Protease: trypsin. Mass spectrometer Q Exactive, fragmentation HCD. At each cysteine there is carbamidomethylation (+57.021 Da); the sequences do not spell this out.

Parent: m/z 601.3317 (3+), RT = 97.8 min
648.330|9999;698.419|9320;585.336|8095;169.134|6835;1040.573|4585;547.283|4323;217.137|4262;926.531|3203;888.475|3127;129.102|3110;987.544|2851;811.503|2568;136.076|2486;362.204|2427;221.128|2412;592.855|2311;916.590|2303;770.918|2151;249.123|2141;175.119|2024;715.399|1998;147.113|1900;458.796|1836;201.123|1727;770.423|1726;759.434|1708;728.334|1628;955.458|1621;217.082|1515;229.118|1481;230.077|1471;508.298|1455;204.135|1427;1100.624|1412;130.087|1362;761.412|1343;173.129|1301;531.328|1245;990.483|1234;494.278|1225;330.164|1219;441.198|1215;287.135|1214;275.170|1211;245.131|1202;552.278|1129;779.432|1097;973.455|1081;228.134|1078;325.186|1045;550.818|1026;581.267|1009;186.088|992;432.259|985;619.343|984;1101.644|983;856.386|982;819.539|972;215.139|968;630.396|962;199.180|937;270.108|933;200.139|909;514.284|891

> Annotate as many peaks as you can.
175.119 y1 +R; 432.259 y3 +KE; 531.328 y4 +V; 630.396 y5 +V; 759.434 y6 +E; 888.475 y7 +E; 987.544 y8 +V; 494.278 y8 2+; 1100.624 y9 +L; 550.818 y9 2+; 715.399 y12 2+ +SEL; 779.432 y13 2+ +Q; 245.131 b2 +LM; 287.135 y2-NH3; 770.423 y13-H2O 2+; 770.918 y13-NH3 2+; 217.137 a2; 330.164 int(SEL)

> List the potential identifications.
LMQSELLVEEVVKER
Confidence: 99%

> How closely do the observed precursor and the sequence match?
Theoretical m/z = 601.3291, thus error = +4.3 ppm.

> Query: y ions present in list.
y1, y3, y4, y5, y6, y7, y8, y9, y12 and y13.